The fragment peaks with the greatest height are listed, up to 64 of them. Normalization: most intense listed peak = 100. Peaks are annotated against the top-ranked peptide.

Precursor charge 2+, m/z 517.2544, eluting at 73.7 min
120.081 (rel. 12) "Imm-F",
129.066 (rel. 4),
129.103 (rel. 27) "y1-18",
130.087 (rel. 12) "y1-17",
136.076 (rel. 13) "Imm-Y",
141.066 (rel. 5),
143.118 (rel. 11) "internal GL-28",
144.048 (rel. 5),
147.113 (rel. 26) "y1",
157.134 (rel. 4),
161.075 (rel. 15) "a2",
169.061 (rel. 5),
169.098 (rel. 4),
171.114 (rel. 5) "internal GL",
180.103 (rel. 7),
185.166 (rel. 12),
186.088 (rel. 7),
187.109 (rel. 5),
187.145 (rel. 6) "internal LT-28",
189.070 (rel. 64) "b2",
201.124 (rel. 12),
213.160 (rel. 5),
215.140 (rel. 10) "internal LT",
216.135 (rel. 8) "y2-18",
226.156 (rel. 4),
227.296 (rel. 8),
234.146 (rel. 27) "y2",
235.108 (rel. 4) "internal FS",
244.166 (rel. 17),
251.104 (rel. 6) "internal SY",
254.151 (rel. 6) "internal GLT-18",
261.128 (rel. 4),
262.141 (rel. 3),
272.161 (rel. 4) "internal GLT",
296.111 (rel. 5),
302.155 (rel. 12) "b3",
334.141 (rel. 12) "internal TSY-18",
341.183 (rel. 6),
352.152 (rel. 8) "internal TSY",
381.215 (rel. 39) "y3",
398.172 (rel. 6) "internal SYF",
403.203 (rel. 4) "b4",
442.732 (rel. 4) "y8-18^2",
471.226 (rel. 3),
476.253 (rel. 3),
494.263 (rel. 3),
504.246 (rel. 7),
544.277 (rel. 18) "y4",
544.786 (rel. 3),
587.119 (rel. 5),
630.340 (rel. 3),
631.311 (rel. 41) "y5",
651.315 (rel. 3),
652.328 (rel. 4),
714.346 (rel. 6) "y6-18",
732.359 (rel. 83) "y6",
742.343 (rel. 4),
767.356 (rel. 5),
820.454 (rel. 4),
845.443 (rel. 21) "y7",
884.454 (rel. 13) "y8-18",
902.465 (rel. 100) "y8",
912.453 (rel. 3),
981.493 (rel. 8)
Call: MGLTSYFSK, probability 99%
Formula: C47H72N10O14S; Matched intensity: 78%; Cleavages seen: 8 of 8; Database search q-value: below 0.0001; Precursor neutral mass: 1032.494 Da; Stretches of unproven order: none

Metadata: This sample is of Arabidopsis thaliana origin. Recorded for this sample: strain: Col-0; material: seedlings, 7-day-old; extract: streptavidin pull-down of biotinylated proteins, on-bead trypsin digest. Digested with trypsin. The instrument was Orbitrap Exploris 480, and the fragmentation method was HCD.